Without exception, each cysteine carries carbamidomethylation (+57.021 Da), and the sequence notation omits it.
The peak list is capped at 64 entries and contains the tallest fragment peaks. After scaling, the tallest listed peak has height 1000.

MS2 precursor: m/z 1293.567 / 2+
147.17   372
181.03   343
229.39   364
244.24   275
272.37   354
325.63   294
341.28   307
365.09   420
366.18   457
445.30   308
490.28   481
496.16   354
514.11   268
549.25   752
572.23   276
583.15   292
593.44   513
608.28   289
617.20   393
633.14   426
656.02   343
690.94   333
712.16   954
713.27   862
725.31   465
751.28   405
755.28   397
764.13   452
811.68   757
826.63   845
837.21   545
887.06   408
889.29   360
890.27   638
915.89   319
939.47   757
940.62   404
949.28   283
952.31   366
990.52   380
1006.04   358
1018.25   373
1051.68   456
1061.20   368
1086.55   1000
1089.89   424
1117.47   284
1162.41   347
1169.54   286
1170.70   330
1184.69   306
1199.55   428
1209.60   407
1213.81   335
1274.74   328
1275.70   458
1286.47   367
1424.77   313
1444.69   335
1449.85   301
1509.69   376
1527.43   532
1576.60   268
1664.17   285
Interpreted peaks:
- 147.17: y1 +K
- 549.25: y5
- 712.16: y6 +Y
- 939.47: y8 +NL
- 1086.55: y9 +F
- 1199.55: y10 +I
- 244.24: b2 +NE
- 445.30: b4 +NS
- 940.62: y8 M+1
Possible sequences:
1) NENSNSNYTTDFIFNLYSEEGK: 0.90
Formula: C112H160N28O43 | Calculated monoisotopic mass: 2585.1194 Da | Explained intensity: 19% | Bond coverage: 8 of 21 | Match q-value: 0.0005 | Species: Danio rerio | Neutral mass: 2585.119 Da | Order taken from the database: N1-E2, N3-S4, N5-F12, N15-L16, S18-G21

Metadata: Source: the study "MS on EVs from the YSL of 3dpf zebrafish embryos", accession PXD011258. Derived from Danio rerio. Digestion: trypsin. Precursors were fragmented using HCD; instrument: LTQ Orbitrap. MS2 resolution: low (0.5 m/z tolerance).